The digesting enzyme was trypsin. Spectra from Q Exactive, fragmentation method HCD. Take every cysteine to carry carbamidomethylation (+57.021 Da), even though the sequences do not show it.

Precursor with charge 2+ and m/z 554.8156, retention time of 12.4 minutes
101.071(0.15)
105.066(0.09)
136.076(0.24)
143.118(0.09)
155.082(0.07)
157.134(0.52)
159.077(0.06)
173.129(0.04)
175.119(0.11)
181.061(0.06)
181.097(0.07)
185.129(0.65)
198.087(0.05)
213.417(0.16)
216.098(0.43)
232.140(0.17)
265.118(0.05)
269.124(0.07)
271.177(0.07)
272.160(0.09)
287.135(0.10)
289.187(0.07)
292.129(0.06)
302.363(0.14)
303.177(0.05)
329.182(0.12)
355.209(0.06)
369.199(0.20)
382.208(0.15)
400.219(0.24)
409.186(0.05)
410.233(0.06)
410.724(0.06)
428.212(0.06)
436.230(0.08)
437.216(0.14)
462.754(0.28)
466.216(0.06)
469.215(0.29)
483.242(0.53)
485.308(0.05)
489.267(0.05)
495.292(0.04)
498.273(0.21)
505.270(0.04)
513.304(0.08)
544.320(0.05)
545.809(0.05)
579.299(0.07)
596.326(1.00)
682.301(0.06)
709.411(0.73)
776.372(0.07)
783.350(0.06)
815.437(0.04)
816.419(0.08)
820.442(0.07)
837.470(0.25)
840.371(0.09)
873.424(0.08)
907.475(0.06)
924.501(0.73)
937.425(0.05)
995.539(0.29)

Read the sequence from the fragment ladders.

Charge 2+ and m/z 554.8156 put the neutral mass of the precursor at 1107.617 Da.

The y series goes from the C-terminus, and its starting value is water plus a proton (19.018):
y1 175.119: +156.101 = R
y2 232.140: +57.021 = G
y3 369.199: +137.059 = H
y4 483.242: +114.043 = N
y5 596.326: +113.084 = L/I
y6 709.411: +113.085 = L/I
y7 837.470: +128.059 = Q
y8 924.501: +87.031 = S
y9 995.539: +71.038 = A
From: last y ion; to: whole peptide (MH+); difference: 113.08 = L/I

b series, read from the N-terminus, beginning at a proton (1.007):
b2 185.129: +184.122 = maybe A + L/I; order not shown
b3 272.160: +87.031 = S
b4 400.219: +128.059 = Q
b5 513.304: +113.085 = L/I

The peptide IASQIINHGR is the match, with a theoretical mass of 1107.615 Da. Caveat: nothing in these steps tells L from I.

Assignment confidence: 0.99
What each peak is: 596.326 [y5] | 709.411 [y6] | 924.501 [y8] | 185.129 [b2] | 483.242 [y4] | 157.134 [a2] | 216.098 [int(SQ)] | 995.539 [y9] | 462.754 [y8^2+] | 837.470 [y7] | 400.219 [b4] | 498.273 [y9^2+] | 369.199 [y3] | 232.140 [y2] | 382.208 [b4-H2O] | 101.071 [Q immonium] | 329.182 [int(SQI)] | 175.119 [y1] | 287.135 [int(ASQ)] | 272.160 [b3] | 513.304 [b5] | 269.124 [int(ASQ-H2O)] | 820.442 [y7-NH3] | 579.299 [y5-NH3] | 466.216 [y4-NH3] | 355.209 [y6^2+] | 410.724 [y7-NH3^2+] | 159.077 [int(AS)] | 907.475 [y8-NH3] | 545.809 [precursor-H2O^2+] | 485.308 [a5] | 198.087 [int(SQ-H2O)] | 489.267 [y9-H2O^2+] | 495.292 [b5-H2O]